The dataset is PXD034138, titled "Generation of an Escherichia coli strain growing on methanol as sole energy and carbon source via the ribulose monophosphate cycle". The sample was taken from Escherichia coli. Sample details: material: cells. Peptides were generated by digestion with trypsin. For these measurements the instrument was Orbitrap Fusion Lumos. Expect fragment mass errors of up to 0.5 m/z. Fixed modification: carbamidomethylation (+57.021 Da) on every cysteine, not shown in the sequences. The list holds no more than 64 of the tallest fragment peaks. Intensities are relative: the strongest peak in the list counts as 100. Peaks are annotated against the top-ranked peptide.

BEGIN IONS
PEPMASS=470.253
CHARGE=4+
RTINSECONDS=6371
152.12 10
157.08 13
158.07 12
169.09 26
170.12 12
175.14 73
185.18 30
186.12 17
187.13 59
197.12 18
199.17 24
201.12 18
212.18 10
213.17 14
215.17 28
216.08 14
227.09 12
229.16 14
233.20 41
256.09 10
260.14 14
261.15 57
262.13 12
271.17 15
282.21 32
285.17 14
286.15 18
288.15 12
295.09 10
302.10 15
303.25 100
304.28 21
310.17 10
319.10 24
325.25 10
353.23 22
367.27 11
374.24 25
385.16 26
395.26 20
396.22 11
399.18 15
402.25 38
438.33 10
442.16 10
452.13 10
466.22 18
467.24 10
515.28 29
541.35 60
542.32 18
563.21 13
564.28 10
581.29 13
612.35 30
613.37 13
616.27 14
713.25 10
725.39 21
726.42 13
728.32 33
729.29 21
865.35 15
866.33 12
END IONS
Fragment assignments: y(1) +R at 175.14; y(2) +K at 303.25; y(4) +YD at 581.29; y(5) +F at 728.32; y(6) +H at 865.35; b(2) +FL at 261.15; b(3) +L at 374.24; y(1)-H2O at 157.08; y(2)-H2O at 285.17; y(2)-NH3 at 286.15; a(2) at 233.20
Likeliest peptide: FLLVEPGGTVHFYDKR
Match confidence: confident, 99%
Alternatives: none close
Bond coverage: 7 of 15
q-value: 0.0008
Protein match: Omega-amidase YafV (yafV, Q47679)
Protein's organism: Escherichia coli
Neutral mass: 1876.983 Da
Stretches of unproven order: F1-L2, V4-V10, Y13-D14